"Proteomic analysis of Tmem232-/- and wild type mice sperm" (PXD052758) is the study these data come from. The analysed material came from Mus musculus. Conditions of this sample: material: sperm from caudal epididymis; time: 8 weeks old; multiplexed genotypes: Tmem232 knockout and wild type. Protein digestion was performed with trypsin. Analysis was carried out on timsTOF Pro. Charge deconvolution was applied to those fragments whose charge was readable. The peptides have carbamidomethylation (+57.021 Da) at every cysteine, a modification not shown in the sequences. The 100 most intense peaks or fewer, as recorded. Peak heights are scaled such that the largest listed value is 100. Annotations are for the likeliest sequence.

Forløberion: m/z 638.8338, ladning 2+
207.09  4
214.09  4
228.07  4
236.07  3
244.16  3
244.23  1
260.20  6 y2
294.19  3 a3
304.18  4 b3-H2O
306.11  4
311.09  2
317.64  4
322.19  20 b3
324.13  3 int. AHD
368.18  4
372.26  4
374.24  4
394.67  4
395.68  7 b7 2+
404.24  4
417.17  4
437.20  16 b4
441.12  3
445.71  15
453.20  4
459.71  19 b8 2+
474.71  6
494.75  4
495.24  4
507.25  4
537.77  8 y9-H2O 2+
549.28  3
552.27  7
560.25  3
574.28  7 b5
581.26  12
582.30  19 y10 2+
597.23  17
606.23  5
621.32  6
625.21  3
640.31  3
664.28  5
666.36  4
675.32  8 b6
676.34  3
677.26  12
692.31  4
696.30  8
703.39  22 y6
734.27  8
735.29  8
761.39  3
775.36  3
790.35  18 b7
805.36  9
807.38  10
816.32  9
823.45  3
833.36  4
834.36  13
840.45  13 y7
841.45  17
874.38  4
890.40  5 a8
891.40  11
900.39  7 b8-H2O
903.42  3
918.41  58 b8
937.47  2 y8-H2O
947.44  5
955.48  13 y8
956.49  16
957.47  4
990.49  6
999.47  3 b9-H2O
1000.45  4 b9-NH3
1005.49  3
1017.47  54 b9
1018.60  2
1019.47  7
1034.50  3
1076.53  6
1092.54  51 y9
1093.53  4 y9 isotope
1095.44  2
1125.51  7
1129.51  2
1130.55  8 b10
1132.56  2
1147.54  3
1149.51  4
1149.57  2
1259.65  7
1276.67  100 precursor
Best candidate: LAHDHTDQVIK
How sure: 99%
Alternatives: nothing close
Mods: none; Formula: C55H89N17O18; Mass error: -3.2 ppm; Intensity explained: 56%; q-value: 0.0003